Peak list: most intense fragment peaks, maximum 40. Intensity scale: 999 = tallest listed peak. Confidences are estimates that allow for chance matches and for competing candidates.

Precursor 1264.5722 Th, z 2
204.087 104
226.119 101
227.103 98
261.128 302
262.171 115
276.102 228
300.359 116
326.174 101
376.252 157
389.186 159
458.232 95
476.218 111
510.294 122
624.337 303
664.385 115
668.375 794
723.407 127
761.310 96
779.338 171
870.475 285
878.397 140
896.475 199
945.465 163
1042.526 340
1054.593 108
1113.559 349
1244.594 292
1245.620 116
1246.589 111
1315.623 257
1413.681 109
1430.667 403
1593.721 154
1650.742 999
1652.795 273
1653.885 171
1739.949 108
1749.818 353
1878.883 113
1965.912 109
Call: IM(ox)QSSSEVGYDAMAGDFVNMVEK(+4) (prob. 99%)
Explained intensity: 65% | Bonds covered: 17 of 22 | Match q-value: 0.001 | From protein: 60 kDa heat shock protein, mitochondrial (HSPD1, P10809) | Protein's organism: Homo sapiens | Order not fixed by the main ion series: I1-M2, G15-D16, M20-K23
Peaks accounted for:
261.128 → b2
262.171 → y2-H2O
276.102 → M(ox)Q internal
389.186 → b3
476.218 → b4
510.294 → y4
624.337 → y5
723.407 → y6
761.310 → b7-H2O
779.338 → b7
870.475 → y7
878.397 → b8
1042.526 → y9
1113.559 → y10
1244.594 → y11
1315.623 → y12
1430.667 → y13
1593.721 → y14
1650.742 → y15
1749.818 → y16
1878.883 → y17
1965.912 → y18

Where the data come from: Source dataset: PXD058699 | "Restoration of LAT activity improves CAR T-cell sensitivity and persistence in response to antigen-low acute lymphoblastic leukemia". The analysed material came from Homo sapiens. The sample: strain: Jurkat (CD22BBz CAR clone) co-incubated with NALM6; material: cells; time: 15 min co-incubation; extract: phosphopeptides (TiO2 and Fe-NTA enrichment); fraction: high pH fraction 11. The peptides come from proteins digested with trypsin. Measured on Q Exactive HF-X (HCD).